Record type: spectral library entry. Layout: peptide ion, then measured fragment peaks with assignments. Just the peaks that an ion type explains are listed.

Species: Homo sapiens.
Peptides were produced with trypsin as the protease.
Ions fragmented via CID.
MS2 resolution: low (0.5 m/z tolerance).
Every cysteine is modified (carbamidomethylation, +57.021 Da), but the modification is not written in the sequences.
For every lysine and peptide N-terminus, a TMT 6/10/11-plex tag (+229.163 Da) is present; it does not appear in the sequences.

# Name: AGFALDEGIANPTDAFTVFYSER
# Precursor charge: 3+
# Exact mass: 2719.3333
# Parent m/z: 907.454
391.21:77 = y3
552.36:173 = b9^2
554.26:181 = y4
689.39:73 = b5
701.31:370 = y5
702.26:189 = y5 M+1
717.02:167 = y12^2
800.43:141 = y6
837.20:190 = b15^2
894.69:94 = y16^2
961.19:87 = b17^2
990.42:182 = b8
991.46:127 = b8 M+1
1001.74:999 = b18-18^2
1010.80:88 = b18^2
1048.45:108 = y8
1084.29:218 = b19^2
1103.49:118 = b9
1119.51:58 = y9
1165.89:152 = b20^2
1174.53:160 = b10
1175.51:106 = b10 M+1
1288.61:207 = b11
1289.60:173 = b11 M+1
1432.64:95 = y12
END
Confidence in the match: high, 99%